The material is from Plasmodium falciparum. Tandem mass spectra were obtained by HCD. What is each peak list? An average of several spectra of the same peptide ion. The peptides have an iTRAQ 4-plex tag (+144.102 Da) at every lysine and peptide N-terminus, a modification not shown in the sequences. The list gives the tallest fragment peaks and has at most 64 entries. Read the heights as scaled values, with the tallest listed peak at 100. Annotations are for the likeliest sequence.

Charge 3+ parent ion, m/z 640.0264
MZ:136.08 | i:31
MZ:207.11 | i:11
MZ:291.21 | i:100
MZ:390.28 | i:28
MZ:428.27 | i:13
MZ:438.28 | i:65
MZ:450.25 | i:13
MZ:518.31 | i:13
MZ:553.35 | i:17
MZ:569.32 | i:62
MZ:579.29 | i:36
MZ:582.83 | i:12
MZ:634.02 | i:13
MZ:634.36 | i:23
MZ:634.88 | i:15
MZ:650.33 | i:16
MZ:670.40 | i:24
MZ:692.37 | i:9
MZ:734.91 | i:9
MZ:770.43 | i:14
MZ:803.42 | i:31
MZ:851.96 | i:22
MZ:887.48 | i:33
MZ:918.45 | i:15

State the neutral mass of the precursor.
1917.057 Da = 3 × (m/z − 1.00728).

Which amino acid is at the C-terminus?
Lysine [K].

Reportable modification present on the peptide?
No, none.

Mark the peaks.
y1+ +K (291.21) | y2+ +V (390.28) | y3+ +Y (553.35) | y8++ (634.88) | y9++ +A (670.40) | y10++ +E (734.91) | y11++ +A (770.43) | y12++ +Y (851.96) | b3+ +AYA (450.25) | b4+ +E (579.29) | b5+ +A (650.33) | b7++ +LK (518.31) | b8++ +E (582.83) | y7-H2O++ (569.32) | p-H2O+++ (634.02) | p-NH3+++ (634.36) | immonium Y (136.08)

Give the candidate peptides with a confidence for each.
AYAEALKENSYVK
Conf.: 0.99

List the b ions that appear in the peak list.
b3, b4, b5, b7 and b8.

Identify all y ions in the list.
y1, y2, y3, y8, y9, y10, y11 and y12.